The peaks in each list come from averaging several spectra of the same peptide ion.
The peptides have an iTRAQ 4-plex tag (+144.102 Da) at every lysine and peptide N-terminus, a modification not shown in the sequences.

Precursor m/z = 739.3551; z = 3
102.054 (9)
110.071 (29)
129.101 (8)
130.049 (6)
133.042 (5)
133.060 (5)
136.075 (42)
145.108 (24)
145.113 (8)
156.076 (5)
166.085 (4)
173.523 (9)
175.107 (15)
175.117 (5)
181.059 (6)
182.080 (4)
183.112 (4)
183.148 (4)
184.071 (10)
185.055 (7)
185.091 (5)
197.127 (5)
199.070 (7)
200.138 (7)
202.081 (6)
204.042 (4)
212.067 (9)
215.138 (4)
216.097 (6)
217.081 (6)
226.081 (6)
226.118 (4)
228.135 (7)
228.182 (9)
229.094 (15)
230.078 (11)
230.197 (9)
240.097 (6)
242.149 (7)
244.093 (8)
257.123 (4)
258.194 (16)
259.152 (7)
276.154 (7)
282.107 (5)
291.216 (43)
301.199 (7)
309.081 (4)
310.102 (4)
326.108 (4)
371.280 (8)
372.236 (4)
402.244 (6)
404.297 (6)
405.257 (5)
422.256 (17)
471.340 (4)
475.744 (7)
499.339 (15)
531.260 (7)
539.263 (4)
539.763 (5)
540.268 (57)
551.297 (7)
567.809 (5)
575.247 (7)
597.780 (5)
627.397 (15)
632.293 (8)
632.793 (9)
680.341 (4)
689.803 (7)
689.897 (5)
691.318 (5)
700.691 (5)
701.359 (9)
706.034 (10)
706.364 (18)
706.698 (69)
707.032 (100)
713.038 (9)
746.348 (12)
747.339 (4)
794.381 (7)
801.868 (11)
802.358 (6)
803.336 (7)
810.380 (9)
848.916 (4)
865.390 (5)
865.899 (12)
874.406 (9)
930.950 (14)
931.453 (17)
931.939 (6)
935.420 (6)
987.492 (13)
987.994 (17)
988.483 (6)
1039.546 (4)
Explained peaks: {"291.216": "y1+", "422.256": "y2+", "551.297": "y3+", "276.154": "y3++", "680.341": "y4+", "794.381": "y5+", "475.744": "y6++", "540.268": "y7++", "597.780": "y8++", "258.194": "b1+", "371.280": "b2+", "499.339": "b3+", "627.397": "b4+", "531.260": "y7-H2O++", "632.293": "y9-H3PO4++", "689.803": "y10-H3PO4++", "746.348": "y11-H3PO4++", "810.380": "y12-H3PO4++", "874.406": "y13-H3PO4++", "930.950": "y14-H3PO4++", "1039.546": "b8-H3PO4+", "848.916": "b13-H3PO4++", "230.197": "a1+", "471.340": "a3+", "706.698": "p-H3PO4+++", "102.054": "imm(E)", "145.108": "tag ion", "632.793": "y9-H3PO4++ M+1", "707.032": "p-H3PO4+++ M+1", "931.453": "y14-H3PO4++ M+1"}
Best hit: LLQQIDS[Phospho]DERNEEMK
Match probability: 0.99
Other contenders: n/a
Modified residues: phosphorylation on S7 | Theoretical neutral mass: 2215.0435 Da | Matched intensity: 49% | Residues the ladder does not order: I5-S7

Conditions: Sample origin: Plasmodium falciparum. The experiment used HCD for fragmentation.